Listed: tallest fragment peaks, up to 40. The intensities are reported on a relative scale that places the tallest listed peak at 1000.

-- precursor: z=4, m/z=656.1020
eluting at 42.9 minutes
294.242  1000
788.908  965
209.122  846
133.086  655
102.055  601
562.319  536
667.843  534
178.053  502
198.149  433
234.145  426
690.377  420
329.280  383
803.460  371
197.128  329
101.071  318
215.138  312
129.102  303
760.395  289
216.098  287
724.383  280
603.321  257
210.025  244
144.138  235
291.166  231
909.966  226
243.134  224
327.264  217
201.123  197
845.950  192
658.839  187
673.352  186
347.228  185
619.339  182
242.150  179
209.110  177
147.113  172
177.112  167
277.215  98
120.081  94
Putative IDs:
#1 EVTQLRH[Carbamidomethyl]GVQELEIELQSQLSK | less likely, 20%
#2 [Carbamidomethyl]-EVTQLRHGVQELEIELQSQLSK | less likely, 15%
These differ only in where the modification sits.
Observed mass: 2620.379 Da
Interpreted peaks under the best match:
294.242  1000 = n/a
788.908  965 = b(13) 2+
209.122  846 = n/a
133.086  655 = n/a
102.055  601 = a(1)
562.319  536 = y(5)
667.843  534 = b(11) 2+
178.053  502 = n/a
198.149  433 = n/a
234.145  426 = y(2)
690.377  420 = y(6)
329.280  383 = n/a
803.460  371 = y(7)
197.128  329 = n/a
101.071  318 = immonium Q
215.138  312 = internal EL-CO
129.102  303 = y(1)-H2O
760.395  289 = n/a
216.098  287 = internal QS
724.383  280 = b(12) 2+
603.321  257 = b(10) 2+
210.025  244 = n/a
144.138  235 = n/a
291.166  231 = n/a
909.966  226 = b(15) 2+
243.134  224 = internal EL
327.264  217 = n/a
201.123  197 = a(2)
845.950  192 = n/a
658.839  187 = b(11)-H2O 2+
673.352  186 = y(6)-NH3
347.228  185 = y(3)
619.339  182 = n/a
242.150  179 = internal QL
209.110  177 = n/a
147.113  172 = y(1)
177.112  167 = n/a
277.215  98 = n/a
120.081  94 = n/a

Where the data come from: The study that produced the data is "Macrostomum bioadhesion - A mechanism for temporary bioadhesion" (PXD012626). Taxonomy: Macrostomum lignano. Experimental condition: strain: DV1; material: adhesive footprints. Cleavage enzyme: trypsin. Spectra were acquired by HCD fragmentation; the instrument was Q Exactive.